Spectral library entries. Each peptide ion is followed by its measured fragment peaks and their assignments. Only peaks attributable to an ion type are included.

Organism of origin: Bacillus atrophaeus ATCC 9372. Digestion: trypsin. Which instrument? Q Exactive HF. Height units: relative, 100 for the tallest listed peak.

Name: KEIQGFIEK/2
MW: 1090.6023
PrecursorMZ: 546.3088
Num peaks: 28
84.045 7 imm. E-H2O
84.081 100 imm. K-NH3
86.097 36 imm. L/I
101.071 5 imm. Q
101.107 9 a1
102.055 8 imm. E
120.081 19 imm. F
129.102 96 y1-H2O
130.086 17 y1-NH3
147.113 38 y1
240.133 28 b2-H2O
241.117 7 b2-NH3
258.144 30 b2
276.154 15 y2
318.178 5 int GFI
371.229 7 b3
389.237 6 y3
537.798 21 p-NH3²⁺
556.306 6 b5
593.328 18 y5
686.347 8 b6-NH3
703.377 14 b6
704.369 14 y6-NH3
721.385 16 y6
816.460 9 b7
834.471 27 y7
945.493 10 b8
963.516 23 y8
Match confidence: 99%

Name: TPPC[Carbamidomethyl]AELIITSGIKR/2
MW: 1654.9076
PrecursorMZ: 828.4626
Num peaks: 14
129.112 8 imm. R
171.112 46 a2
175.119 36 y1
199.107 23 b2
473.317 11 y4
661.395 12 y6
729.409 37 y13²⁺
774.478 26 y7
777.935 100 y14²⁺
887.563 19 y8
1000.643 22 y9
1129.687 13 y10
1200.717 16 y11
1457.811 84 y13
Match confidence: 99%